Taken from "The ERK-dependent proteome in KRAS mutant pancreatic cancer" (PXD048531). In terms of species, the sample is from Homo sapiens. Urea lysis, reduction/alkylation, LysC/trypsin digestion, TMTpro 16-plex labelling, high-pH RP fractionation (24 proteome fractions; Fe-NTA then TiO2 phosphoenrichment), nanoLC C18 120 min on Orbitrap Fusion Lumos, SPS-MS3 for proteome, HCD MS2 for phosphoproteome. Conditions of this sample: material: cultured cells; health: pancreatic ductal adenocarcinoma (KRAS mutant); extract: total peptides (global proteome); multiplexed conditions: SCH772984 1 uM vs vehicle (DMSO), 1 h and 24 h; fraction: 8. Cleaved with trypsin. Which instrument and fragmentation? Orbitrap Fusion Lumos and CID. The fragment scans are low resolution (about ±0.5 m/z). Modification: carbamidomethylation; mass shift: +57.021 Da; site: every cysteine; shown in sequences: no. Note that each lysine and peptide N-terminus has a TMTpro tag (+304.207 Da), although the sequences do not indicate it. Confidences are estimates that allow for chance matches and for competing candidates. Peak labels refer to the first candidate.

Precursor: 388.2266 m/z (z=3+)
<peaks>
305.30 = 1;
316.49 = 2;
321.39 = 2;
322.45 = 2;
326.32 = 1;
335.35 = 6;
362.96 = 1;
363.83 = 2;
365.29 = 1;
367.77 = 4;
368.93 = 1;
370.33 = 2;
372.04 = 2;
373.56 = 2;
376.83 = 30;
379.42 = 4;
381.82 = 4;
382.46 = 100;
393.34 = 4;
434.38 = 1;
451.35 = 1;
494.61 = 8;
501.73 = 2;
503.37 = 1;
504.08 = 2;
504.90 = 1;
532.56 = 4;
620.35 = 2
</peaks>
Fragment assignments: 393.34 is y3 +AFR; 494.61 is y4 +T; 373.56 is y6^2+ +NH; 532.56 is b2 +IN; 335.35 is b3^2+ +H; 376.83 is b4-18^2+; 382.46 is precursor-18^3+
Rank 1: INHTAFR - probable
Mods: only the fixed ones; Theoretical neutral mass: 1161.6579 Da; Precursor mass error: +0.0 ppm; Matched intensity: 79%; Bonds covered: 4 of 6; From protein: H(+)/Cl(-) exchange transporter 7 (CLCN7, P51798); Species: Homo sapiens; Observed mass: 1161.658 Da; Order not shown by the fragments: A5-R7